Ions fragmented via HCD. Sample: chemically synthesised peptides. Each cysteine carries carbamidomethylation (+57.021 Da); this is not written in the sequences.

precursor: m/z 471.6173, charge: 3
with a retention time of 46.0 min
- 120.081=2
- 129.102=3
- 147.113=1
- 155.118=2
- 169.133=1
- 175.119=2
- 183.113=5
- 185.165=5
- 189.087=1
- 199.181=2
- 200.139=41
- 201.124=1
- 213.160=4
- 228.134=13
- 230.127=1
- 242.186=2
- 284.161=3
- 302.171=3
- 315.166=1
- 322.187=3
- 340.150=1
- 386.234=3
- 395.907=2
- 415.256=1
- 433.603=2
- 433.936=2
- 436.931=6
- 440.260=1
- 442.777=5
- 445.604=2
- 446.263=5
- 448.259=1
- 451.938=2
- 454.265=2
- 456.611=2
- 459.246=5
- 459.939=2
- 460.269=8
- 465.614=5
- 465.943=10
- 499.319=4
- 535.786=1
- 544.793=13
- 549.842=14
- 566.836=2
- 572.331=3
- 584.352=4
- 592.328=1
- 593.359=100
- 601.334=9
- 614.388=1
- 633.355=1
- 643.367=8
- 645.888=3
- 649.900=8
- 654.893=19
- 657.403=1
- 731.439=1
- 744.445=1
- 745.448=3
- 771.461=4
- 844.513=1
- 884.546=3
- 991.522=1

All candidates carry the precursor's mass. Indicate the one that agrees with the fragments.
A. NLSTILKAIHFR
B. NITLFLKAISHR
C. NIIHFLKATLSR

Choose A, NLSTILKAIHFR.

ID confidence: 99%
Labelled peaks: 593.36 is y10(2+); 200.14 is a2; 549.84 is y9(2+); 228.13 is b2; 465.94 is precursor-17(3+); 649.90 is y11(2+); 643.37 is y5; 183.11 is int(LS-18); 442.78 is y7(2+); 459.25 is y3; 465.61 is precursor-18(3+); 499.32 is y8(2+); 771.46 is y6; 584.35 is y10-18(2+); 386.23 is y6(2+); 302.17 is int(LST); 322.19 is y2; 284.16 is int(LST-18); 884.55 is y7; 572.33 is y4; 120.08 is imm F; 433.94 is y11(3+)+i; 433.60 is y11(3+); 395.91 is y10(3+); 175.12 is y1; 242.19 is int(LK); 201.12 is int(LS); 415.26 is int(LSTI); 230.13 is y3(2+); 315.17 is b3; 189.09 is int(ST)